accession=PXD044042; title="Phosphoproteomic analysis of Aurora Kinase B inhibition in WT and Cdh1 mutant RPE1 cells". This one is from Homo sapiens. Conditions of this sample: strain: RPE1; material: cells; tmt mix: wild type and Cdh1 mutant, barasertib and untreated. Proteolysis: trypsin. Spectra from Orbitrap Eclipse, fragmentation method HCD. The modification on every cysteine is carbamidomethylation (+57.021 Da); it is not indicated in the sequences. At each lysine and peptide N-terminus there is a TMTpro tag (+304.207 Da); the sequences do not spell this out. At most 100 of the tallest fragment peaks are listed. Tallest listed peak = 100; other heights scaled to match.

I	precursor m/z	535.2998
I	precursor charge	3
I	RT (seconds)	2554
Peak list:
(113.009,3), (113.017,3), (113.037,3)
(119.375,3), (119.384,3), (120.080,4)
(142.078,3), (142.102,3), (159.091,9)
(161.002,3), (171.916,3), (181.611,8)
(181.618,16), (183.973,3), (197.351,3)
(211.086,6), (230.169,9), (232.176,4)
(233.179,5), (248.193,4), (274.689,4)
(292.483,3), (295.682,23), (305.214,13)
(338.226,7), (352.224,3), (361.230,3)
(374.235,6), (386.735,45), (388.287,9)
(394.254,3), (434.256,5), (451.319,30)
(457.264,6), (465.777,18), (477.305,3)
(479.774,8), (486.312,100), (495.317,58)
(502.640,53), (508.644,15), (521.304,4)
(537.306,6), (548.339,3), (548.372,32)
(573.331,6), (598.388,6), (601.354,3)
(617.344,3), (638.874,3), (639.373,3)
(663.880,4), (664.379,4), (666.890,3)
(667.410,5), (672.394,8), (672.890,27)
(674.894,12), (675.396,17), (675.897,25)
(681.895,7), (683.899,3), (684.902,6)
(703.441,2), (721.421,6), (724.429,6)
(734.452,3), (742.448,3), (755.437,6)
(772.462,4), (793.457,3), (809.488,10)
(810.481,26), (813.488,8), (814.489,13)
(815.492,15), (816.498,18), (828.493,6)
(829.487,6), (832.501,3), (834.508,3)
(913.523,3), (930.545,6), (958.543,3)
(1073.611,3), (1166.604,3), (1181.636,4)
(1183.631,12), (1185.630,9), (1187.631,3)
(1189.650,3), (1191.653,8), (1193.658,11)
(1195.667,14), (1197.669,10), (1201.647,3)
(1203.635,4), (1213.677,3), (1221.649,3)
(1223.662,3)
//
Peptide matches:
- ERLS[+79.9663]WPK (secure, 99%)
Molecular formula: C58[13C]14H117N14[15N]4O20P; Calculated mass: 1602.8780 Da; Precursor mass error: -0.3 ppm; Matched intensity: 26%; Bond coverage: 6 of 6; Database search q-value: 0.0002; Organism: Homo sapiens; Order not shown by the fragments: none
Ions assigned: 451.319 is y(1), 548.372 is y(2), 274.689 is y(2) 2+, 734.452 is y(3), 434.256 is b(1), 295.682 is b(2) 2+, 703.441 is b(3), 352.224 is b(3) 2+, 573.331 is b(2)-NH3, 772.462 is b(4)-H3PO4, 386.735 is b(4)-H3PO4 2+, 958.543 is b(5)-H3PO4, 479.774 is b(5)-H3PO4 2+, 502.640 is precursor-H3PO4 3+, 159.091 is immonium W, 305.214 is intact tag